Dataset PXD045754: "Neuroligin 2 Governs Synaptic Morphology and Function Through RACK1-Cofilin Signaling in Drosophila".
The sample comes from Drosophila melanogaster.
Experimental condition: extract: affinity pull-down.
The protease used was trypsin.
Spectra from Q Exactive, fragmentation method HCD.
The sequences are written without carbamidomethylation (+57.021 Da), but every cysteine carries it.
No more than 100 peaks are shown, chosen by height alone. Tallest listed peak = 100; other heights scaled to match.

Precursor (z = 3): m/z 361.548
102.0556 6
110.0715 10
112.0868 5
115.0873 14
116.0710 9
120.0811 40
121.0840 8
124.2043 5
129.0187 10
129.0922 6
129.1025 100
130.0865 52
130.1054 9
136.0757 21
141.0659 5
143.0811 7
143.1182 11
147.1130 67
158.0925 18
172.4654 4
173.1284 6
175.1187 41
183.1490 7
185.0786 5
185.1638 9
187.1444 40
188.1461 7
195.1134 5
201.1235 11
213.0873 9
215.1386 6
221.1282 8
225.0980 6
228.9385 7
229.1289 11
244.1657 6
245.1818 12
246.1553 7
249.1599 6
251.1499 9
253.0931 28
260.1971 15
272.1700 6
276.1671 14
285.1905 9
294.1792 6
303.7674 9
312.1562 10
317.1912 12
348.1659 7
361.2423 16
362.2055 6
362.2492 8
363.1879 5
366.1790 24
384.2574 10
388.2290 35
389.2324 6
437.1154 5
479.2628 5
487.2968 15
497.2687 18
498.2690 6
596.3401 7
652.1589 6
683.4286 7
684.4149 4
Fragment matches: 175.1187 is y1 +R | 246.1553 is y2 +A | 317.1912 is y3 +A | 388.2290 is y4 +A | 487.2968 is y5 +V | 285.1905 is b3 +KGV | 497.2687 is b5 +PD | 596.3401 is b6 +V | 158.0925 is y1-17 | 229.1289 is y2-17 | 479.2628 is b5-18 | 312.1562 is internal-VPD | 112.0868 is Imm-R-17 | 389.2324 is y4 13C | 498.2690 is b5 13C
Possible identities:
1. KGVPDVVAAAR | 99%
PTMs: none | Chemical formula: C47H83N15O14 | Explained intensity: 22% | Order not shown by the fragments: K1-V3, P4-D5